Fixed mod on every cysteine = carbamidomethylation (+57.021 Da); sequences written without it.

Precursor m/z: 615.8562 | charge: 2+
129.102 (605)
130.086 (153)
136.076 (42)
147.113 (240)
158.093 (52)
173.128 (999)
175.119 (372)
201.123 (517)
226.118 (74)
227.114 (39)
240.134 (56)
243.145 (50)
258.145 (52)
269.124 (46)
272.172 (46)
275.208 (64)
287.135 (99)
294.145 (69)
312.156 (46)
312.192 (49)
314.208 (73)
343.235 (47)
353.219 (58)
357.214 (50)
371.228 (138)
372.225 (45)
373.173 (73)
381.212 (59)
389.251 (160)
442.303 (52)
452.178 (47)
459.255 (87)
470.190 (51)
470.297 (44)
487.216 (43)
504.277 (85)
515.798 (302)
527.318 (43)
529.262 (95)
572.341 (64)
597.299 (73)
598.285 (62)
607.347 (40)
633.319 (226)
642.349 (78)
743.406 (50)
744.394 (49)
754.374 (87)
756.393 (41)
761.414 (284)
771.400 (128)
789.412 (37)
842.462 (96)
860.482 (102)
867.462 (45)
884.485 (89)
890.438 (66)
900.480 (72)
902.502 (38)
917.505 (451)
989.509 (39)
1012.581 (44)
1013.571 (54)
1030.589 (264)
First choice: SLLGVKEN(deam)NKK
Chance of being right: 99%
Modified residues: deamidation on N8
Chemical formula: C53H95N15O18
Precursor mass error: -0.1 ppm
Bond coverage: 10 of 10
Source protein: RNA-binding protein with serine-rich domain 1 (RNPS1, Q15287)
Protein positions: 10-20
Protein's organism: Homo sapiens
What each peak is: y1-H2O 129.102, y1-NH3 130.086, y1 147.113, a2 173.128, b2 201.123, internal-KE-H2O 240.134, internal-NK 243.145, internal-KE 258.145, y2 275.208, b3 314.208, a4 343.235, b4-H2O 353.219, internal-VKE 357.214, b4 371.228, y3-NH3 372.225, internal-KEN(deam) 373.173, y6^2 381.212, y3 389.251, a5 442.303, y8^2 459.255, b5 470.297, internal-KEN(deam)N 487.216, y4 504.277, y9^2 515.798, y10^2 572.341, precursor-NH3^2 607.347, y5 633.319, y6-H2O 743.406, y6-NH3 744.394, y6 761.414, b8 842.462, y7 860.482, y8-NH3 900.480, y8 917.505, y9-H2O 1012.581, y9-NH3 1013.571, y9 1030.589

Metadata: Sample: Homo sapiens. The protease here was trypsin. Fragmentation was carried out by HCD.